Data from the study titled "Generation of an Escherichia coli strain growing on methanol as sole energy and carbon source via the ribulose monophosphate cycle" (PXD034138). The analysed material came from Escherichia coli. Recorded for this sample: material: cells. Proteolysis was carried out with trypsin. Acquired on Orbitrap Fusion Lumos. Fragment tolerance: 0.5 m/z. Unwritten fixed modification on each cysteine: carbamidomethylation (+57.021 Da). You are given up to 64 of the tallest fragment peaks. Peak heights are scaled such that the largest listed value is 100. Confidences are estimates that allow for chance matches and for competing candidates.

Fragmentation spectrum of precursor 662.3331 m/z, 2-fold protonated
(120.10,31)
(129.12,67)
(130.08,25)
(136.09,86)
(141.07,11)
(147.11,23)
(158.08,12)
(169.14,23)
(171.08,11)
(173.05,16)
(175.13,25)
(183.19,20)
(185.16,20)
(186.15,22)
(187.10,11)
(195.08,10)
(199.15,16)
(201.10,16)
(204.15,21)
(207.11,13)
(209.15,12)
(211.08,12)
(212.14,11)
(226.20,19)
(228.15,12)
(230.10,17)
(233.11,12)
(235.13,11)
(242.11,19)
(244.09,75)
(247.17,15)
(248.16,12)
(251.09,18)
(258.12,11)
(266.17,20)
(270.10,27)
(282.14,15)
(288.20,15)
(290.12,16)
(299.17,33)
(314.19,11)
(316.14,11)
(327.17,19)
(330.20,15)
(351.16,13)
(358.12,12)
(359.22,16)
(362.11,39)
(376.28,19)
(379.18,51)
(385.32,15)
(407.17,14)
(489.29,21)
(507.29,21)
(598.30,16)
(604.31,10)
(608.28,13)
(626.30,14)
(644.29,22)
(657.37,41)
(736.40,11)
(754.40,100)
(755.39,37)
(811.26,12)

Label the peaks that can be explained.
147.11 = y1; 248.16 = y2; 376.28 = y3; 489.29 = y4; 657.37 = y6; 754.40 = y7; 598.30 = y10^2; 244.09 = b3; 407.17 = b4; 230.10 = y2-H2O; 359.22 = y3-NH3; 379.18 = a4; 129.12 = b2 or y1-H2O; 136.09 = imm(Y); 755.39 = y7+i

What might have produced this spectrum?
AGDYYPPALQTK (almost certain)

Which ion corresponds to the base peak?
m/z 754.40 corresponds to y7, i.e. the last 7 residues (PPALQTK), charge 1+.